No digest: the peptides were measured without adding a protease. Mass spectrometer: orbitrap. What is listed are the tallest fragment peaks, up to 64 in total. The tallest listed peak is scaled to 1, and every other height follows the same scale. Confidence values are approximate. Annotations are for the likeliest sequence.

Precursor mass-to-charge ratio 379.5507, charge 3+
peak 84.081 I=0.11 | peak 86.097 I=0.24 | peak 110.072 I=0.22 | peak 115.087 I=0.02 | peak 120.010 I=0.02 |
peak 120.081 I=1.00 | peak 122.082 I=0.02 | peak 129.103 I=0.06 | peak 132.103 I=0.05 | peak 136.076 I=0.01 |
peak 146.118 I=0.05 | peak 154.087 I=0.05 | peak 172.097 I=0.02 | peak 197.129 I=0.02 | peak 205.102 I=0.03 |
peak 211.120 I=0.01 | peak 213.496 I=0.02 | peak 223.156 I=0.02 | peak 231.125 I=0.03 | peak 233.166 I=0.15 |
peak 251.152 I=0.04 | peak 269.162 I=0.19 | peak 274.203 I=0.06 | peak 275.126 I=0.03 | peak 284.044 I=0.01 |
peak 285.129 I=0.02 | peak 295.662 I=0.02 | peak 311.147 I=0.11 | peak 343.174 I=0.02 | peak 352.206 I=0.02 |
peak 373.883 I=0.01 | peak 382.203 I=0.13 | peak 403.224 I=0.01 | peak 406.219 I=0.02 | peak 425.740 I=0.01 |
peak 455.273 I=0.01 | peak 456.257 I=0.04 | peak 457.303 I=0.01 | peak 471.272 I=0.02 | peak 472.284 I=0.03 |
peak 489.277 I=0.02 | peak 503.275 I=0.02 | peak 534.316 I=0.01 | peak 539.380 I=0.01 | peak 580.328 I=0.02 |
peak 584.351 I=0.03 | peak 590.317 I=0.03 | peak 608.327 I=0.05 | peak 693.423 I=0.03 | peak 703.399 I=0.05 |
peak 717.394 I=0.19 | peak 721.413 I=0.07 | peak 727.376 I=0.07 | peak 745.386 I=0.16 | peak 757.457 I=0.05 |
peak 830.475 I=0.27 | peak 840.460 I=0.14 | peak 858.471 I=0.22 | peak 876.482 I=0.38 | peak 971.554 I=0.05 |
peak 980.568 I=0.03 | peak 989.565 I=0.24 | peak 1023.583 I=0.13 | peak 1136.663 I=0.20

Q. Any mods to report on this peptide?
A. No, none to report.

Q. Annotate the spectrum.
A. y1+ +L at 132.103, y2+ +H at 269.162, y3+ +H at 406.219, y4+ +K at 534.316, y6++ +RD at 403.224, y7+ +A at 876.482, y8+ +L at 989.565, b8++ at 503.275, y2-H2O+ at 251.152, y7-H2O+ at 858.471, y8-H2O+ at 971.554, b4-NH3+ at 471.272, b7-H2O++ at 425.740, a2+ at 233.166, int(HH) at 275.126, int(ARD) at 343.174, int(LARD) at 456.257, imm. K-NH3 at 84.081, imm. L/I at 86.097, imm. H at 110.072, imm. F at 120.081

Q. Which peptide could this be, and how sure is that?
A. FLARDKHHL (secure)

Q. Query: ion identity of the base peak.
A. That's imm. F at m/z 120.081, in other words the immonium ion of phenylalanine.

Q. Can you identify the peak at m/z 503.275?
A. Peak at m/z 503.275, assigned b8++: the first 8 residues (FLARDKHH), charge 2+.